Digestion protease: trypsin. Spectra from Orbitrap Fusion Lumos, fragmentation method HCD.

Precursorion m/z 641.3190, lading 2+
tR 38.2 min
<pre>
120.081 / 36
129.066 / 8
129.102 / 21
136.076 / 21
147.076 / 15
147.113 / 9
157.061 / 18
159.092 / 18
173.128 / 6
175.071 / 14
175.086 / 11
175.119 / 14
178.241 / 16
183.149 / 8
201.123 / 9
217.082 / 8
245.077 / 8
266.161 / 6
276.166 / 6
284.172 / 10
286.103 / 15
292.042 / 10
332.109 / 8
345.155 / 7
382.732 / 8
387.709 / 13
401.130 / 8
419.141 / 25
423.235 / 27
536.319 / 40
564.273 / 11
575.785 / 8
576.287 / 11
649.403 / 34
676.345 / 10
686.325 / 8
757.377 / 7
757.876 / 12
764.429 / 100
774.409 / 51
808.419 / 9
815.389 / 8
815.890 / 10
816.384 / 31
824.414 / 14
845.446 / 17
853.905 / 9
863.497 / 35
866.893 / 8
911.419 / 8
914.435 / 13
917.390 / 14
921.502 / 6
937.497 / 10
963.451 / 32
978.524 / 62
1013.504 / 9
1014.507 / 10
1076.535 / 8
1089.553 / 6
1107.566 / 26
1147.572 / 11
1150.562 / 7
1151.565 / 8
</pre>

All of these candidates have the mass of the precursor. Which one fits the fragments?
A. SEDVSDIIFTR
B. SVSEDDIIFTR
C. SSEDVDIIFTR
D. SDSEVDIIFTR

C, SSEDVDIIFTR. The b and y ion matches total 8 for A, 6 for B, 11 for C and 8 for D.

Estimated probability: 99%
Ion assignments:
- immonium F, 120.081
- a2, 147.076
- b2-H2O, 157.061
- b2, 175.071
- y1, 175.119
- int. SE, 217.082
- int. ED, 245.077
- y2, 276.166
- b3-H2O, 286.103
- int. SED, 332.109
- b4-H2O, 401.130
- b4, 419.141
- y3, 423.235
- y4, 536.319
- y5, 649.403
- y6, 764.429
- y7, 863.497
- y8, 978.524
- y9-H2O, 1089.553
- y9, 1107.566